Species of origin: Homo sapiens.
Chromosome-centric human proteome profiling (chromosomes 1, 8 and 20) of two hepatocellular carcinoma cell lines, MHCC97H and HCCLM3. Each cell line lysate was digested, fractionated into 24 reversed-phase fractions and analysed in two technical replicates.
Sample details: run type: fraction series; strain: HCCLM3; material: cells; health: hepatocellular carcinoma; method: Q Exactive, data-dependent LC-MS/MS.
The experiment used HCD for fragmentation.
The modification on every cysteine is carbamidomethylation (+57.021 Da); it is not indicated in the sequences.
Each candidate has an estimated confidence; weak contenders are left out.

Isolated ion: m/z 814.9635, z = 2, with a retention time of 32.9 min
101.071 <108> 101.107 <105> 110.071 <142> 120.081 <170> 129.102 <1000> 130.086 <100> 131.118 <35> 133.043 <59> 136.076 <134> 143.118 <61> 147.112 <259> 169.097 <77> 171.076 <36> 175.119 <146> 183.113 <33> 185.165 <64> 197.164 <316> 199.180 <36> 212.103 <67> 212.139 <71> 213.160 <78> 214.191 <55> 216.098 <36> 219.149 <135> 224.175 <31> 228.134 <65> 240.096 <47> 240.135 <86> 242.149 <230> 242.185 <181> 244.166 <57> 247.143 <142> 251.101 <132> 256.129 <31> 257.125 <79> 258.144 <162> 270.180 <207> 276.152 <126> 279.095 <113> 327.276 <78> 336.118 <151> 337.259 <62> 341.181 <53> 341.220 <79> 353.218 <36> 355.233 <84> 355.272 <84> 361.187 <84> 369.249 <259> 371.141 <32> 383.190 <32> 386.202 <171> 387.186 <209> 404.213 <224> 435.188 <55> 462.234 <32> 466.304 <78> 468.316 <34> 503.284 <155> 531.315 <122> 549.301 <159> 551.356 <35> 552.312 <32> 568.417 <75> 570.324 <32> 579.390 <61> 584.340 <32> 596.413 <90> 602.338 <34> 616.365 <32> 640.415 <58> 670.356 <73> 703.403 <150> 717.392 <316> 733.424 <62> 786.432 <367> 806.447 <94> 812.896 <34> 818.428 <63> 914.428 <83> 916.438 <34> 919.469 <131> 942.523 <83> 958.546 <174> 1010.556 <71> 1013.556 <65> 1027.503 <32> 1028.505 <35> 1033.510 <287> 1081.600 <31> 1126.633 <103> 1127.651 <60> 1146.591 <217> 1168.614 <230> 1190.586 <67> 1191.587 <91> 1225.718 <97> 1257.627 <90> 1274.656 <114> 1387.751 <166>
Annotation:
- imm Q, 101.071
- a1, 101.107
- y1-H2O, 129.102
- y1-NH3, 130.086
- y1, 147.112
- a2, 214.191
- b2-H2O, 224.175
- b2, 242.185
- y2-H2O, 258.144
- y2, 276.152
- a3, 327.276
- b3-H2O, 337.259
- int. LVQ, 341.220
- int. IIQ, 355.233
- b3, 355.272
- y3-H2O, 386.202
- y3-NH3, 387.186
- y3, 404.213
- b4-NH3, 466.304
- int. IIQI, 468.316
- y4, 503.284
- a5, 568.417
- b5-NH3, 579.390
- b5, 596.413
- y5, 616.365
- y6, 703.403
- prec-NH3^2, 806.447
- y7, 818.428
- y8, 919.469
- b9, 1013.556
- y9, 1033.510
- b10, 1126.633
- y10, 1146.591
- b11, 1225.718
- y11-NH3, 1257.627
- y11, 1274.656
- y12, 1387.751
Candidate sequences:
  KIIQINTDSLVQEK, probability 0.99
PTMs: none | Cleavages seen: 12 of 13 | Protein match: Dedicator of cytokinesis protein 11 (DOCK11, Q5JSL3) | Position in protein: 269-282 | Organism: Homo sapiens | Order not fixed by the main ion series: K1-I2